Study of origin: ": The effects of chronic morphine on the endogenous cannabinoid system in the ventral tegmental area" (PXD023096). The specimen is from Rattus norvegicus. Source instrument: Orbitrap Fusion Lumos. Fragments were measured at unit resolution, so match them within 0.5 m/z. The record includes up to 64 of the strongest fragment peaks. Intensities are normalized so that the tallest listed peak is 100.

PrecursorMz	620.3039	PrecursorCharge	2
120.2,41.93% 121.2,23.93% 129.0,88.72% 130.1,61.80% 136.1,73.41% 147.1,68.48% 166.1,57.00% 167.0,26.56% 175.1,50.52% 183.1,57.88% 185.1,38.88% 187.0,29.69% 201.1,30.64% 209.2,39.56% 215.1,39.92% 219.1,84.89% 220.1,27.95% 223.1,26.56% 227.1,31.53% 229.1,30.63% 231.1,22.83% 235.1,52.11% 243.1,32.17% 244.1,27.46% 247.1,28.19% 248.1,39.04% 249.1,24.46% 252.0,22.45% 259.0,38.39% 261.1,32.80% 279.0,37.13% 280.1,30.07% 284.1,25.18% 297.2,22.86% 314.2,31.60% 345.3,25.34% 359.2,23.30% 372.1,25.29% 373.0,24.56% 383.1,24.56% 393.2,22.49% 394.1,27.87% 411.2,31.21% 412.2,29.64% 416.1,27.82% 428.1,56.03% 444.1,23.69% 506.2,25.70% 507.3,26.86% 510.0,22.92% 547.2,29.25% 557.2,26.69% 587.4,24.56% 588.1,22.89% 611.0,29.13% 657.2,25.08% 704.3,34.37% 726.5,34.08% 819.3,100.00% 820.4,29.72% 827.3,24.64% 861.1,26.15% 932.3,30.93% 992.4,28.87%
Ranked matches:
  (-nh3)-QPVLDFESGHK (prob. 99%)
Precursor mass error: +0.1 ppm
Explained intensity: 28%
Bond coverage: 8 of 10
Taxon: Rattus norvegicus
Neutral mass: 1238.593 Da
Order not fixed by the main ion series: Q1-P2, S8-G9
Ions assigned: 120.2 (imm F), 129.0 (y1-H2O), 147.1 (y1), 209.2 (b2), 279.0 (y5^2+), 284.1 (y2), 393.2 (a4), 428.1 (y4), 547.2 (b10^2+), 557.2 (y5), 704.3 (y6), 819.3 (y7), 820.4 (y7 isotope), 932.3 (y8)